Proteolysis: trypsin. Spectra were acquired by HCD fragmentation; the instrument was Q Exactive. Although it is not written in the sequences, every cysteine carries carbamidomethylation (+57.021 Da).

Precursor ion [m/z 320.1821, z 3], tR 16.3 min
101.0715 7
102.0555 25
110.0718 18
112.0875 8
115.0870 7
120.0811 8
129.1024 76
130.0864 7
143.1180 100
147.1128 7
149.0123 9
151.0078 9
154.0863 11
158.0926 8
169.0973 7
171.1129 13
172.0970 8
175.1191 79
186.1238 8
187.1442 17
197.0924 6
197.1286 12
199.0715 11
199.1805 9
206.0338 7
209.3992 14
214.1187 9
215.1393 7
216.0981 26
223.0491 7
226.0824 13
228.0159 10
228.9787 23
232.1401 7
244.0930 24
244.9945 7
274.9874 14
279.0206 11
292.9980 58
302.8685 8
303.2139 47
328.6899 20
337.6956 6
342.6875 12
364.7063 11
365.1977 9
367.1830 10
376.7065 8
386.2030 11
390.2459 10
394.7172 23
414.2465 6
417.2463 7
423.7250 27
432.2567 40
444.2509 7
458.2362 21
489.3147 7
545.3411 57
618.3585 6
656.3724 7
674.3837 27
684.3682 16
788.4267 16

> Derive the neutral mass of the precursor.
In daltons, 957.524, from (m/z − 1.00728) × 3.

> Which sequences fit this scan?
AVNEIEKR, probability 0.99

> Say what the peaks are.
143.1180 -> a2, 175.1191 -> y1, 545.3411 -> y4, 303.2139 -> y2, 432.2567 -> y3, 674.3837 -> y5, 216.0981 -> internal NE-CO, 102.0555 -> imm E, 244.0930 -> internal NE, 394.7172 -> y6^2, 328.6899 -> y5-H2O^2, 788.4267 -> y6, 171.1129 -> b2, 226.0824 -> internal NE-H2O, 386.2030 -> y6-NH3^2, 214.1187 -> internal VN, 112.0875 -> imm R-NH3, 158.0926 -> y1-NH3, 186.1238 -> internal VN-CO, 656.3724 -> y5-H2O, 444.2509 -> y7^2, 337.6956 -> y5^2, 414.2465 -> y3-H2O

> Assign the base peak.
The ion observed at m/z 143.1180 is a2. It represents the first 2 residues (AV), charge 1+, minus CO.